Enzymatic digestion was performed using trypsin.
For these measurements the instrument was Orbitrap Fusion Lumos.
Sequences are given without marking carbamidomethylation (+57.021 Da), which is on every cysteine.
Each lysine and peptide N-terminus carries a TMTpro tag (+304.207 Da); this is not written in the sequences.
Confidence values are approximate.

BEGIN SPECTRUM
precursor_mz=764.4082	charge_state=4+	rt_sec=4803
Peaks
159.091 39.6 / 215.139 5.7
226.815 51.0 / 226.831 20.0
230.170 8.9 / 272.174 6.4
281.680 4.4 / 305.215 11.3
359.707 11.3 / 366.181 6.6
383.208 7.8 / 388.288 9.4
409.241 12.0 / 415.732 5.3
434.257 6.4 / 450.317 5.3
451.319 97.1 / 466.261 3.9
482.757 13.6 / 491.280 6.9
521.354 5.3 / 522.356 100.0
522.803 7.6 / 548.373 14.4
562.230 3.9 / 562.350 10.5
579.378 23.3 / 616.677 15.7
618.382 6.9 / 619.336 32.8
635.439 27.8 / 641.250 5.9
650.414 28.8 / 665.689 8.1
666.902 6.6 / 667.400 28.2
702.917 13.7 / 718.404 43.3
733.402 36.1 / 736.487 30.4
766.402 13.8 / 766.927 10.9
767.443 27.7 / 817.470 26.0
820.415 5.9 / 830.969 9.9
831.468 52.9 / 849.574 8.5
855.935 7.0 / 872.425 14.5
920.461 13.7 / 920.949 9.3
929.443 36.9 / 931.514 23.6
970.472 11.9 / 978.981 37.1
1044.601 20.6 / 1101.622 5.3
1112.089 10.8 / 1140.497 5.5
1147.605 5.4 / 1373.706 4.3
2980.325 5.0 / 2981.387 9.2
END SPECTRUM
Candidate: GEQVVNIGSQDMNDEVWLTLAK (confidence 99%)
Modifications: only the fixed ones
Theoretical neutral mass: 3053.5989 Da
Precursor error: +1.6 ppm
Intensity explained: 41%
Bonds covered: 12 of 21
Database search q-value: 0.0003
Neutral mass: 3053.604 Da
Fragment assignments: 159.091 (imm(W)); 305.215 (whole tag); 451.319 (y1); 491.280 (b2); 522.356 (y2); 619.336 (b3); 635.439 (y3); 718.404 (b4); 736.487 (y4); 817.470 (b5); 849.574 (y5); 931.514 (b6); 1044.601 (b7); 1101.622 (b8)